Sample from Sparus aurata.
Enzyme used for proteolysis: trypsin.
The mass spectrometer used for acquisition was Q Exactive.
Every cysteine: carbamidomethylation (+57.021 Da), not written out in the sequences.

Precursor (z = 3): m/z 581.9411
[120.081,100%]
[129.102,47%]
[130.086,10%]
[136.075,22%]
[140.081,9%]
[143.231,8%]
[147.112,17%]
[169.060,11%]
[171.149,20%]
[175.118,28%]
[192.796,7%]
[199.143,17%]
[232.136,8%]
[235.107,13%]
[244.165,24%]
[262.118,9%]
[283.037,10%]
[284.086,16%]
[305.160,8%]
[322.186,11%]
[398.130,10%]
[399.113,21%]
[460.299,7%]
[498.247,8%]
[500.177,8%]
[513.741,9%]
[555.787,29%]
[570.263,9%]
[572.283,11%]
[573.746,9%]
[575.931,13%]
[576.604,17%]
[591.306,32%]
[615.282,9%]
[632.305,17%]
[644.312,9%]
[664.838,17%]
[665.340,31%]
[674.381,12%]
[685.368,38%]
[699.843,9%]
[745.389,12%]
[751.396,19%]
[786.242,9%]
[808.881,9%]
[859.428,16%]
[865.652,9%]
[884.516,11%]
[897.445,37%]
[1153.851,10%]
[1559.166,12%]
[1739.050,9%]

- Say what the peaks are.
  F immonium: 120.081
Y immonium: 136.075
b(2)-NH3: 169.060
y(1): 175.118
internal-SF: 235.107
b(3)-NH3: 284.086
y(2)-NH3: 305.160
y(2): 322.186
b(4)-H2O: 398.130
b(4)-NH3: 399.113
y(9)^2: 555.787
y(4): 572.283
prec-H2O^3: 575.931
y(10)^2: 591.306
y(11)^2: 664.838
y(5): 685.368
y(7): 897.445

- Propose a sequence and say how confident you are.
  1. QGDDFAGRPDLYSFR (0.99)

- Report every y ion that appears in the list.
  y1, y2, y4, y5, y7, y9, y10 and y11.

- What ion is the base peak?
  The peak at m/z 120.081 is F immonium: the immonium ion of phenylalanine.

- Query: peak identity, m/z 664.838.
  The identity of the m/z 664.838 peak is y(11)^2: the last 11 residues (FAGRPDLYSFR), charge 2+.

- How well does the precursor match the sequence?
  Referenced to the computed m/z of 581.9410, the error is +0.1 ppm.